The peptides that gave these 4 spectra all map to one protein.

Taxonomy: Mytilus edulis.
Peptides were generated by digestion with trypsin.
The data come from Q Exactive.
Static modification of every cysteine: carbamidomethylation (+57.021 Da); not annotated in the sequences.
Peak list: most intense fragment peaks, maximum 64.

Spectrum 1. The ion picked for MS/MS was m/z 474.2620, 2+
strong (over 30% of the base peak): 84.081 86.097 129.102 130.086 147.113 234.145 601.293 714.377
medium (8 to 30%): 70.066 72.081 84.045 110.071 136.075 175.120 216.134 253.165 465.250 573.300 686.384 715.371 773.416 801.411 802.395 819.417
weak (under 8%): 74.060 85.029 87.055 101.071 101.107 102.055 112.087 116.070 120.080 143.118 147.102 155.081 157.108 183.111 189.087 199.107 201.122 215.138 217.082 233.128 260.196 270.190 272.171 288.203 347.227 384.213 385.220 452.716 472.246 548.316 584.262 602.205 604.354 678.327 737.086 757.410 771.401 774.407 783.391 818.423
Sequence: LRDSELSK (prob. 0.98)
Fragment ions: 84.045 is immonium E-18; 84.081 is immonium K-17; 86.097 is immonium L/I; 101.107 is immonium K; 102.055 is immonium E; 112.087 is immonium R-17; 129.102 is y1-18; 130.086 is y1-17; 147.113 is y1; 183.111 is int LS-18; 189.087 is int SE-28; 201.122 is int LS; 216.134 is y2-18; 217.082 is int SE; 234.145 is y2; 253.165 is b2-17; 270.190 is b2; 347.227 is y3; 385.220 is b3; 465.250 is precursor-18^2; 472.246 is b4; 573.300 is a5; 584.262 is b5-17; 601.293 is b5; 678.327 is y6; 686.384 is a6; 714.377 is b6; 773.416 is a7; 783.391 is b7-18; 801.411 is b7

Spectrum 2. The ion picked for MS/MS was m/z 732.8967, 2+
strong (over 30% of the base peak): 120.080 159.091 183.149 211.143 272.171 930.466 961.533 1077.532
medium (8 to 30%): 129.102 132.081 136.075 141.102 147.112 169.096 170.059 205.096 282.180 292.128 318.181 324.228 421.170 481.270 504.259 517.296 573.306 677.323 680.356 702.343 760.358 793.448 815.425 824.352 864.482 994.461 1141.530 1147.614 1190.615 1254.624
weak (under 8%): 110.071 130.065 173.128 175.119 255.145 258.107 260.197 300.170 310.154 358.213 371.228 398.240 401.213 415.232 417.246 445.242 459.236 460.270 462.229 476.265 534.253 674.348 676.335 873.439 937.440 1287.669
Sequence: FGIWPAIYQEIK (prob. 0.99)
Fragment ions: 120.080 is immonium F; 129.102 is y1-18; 136.075 is immonium Y; 147.112 is y1; 159.091 is immonium W; 205.096 is b2; 260.197 is y2; 282.180 is int PAI; 300.170 is b3-18; 318.181 is b3; 371.228 is y3-18; 421.170 is int YQE; 445.242 is int PAIY; 476.265 is a4; 481.270 is y8^2; 504.259 is b4; 517.296 is y4; 534.253 is int IYQE; 573.306 is int PAIYQ; 680.356 is y5; 702.343 is int PAIYQE; 793.448 is y6; 864.482 is y7; 961.533 is y8; 1147.614 is y9

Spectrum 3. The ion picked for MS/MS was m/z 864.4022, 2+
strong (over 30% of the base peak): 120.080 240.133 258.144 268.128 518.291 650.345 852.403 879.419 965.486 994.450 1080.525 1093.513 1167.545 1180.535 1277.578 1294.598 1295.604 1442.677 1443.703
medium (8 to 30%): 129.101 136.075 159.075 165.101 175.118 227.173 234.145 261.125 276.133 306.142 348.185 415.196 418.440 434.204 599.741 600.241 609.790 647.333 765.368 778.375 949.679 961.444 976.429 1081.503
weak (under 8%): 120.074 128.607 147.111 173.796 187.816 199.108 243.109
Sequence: TGFQNSVDTMEGLNSK (prob. 0.99)
Fragment ions: 120.080 is immonium F; 129.101 is y1-18; 147.111 is y1; 159.075 is b2; 234.145 is y2; 243.109 is int QN; 276.133 is int FQ; 306.142 is b3; 348.185 is y3; 434.204 is b4; 518.291 is y5; 647.333 is y6; 778.375 is y7; 879.419 is y8; 976.429 is y9-18; 994.450 is y9; 1093.513 is y10; 1180.535 is y11; 1277.578 is y12-17; 1294.598 is y12; 1295.604 is y12 13C

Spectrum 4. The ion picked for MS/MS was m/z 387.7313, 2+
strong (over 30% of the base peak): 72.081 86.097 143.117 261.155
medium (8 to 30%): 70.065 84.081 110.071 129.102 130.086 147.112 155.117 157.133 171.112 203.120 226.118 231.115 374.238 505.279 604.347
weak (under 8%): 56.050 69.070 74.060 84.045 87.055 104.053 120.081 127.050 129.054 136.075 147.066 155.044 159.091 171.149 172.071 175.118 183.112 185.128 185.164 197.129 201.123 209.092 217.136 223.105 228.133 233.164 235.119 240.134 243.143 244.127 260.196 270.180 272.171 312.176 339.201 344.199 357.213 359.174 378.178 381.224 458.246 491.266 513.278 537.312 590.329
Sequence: AVVMLNK (prob. 0.99)
Fragment ions: 72.081 is immonium V; 84.081 is immonium K-17; 86.097 is immonium L/I; 87.055 is immonium N; 104.053 is immonium M; 129.102 is y1-18; 130.086 is y1-17; 143.117 is a2; 147.112 is y1; 171.112 is b2; 203.120 is int VM-28; 228.133 is int LN; 231.115 is int VM; 243.143 is y2-18; 244.127 is y2-17; 261.155 is y2; 270.180 is b3; 344.199 is int VML; 357.213 is y3-17; 359.174 is int MLN; 374.238 is y3; 505.279 is y4; 604.347 is y5

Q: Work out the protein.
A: protein-tyrosine-phosphatase (MEDL_45482, A0A8S3TGL1).

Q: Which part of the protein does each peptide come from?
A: FGIWPAIYQEIK (15-26), AVVMLNK (114-120), TGFQNSVDTMEGLNSK (343-358), LRDSELSK (390-397).

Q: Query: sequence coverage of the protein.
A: Of the 432 residues in the protein, the peptides cover 43, or 10%.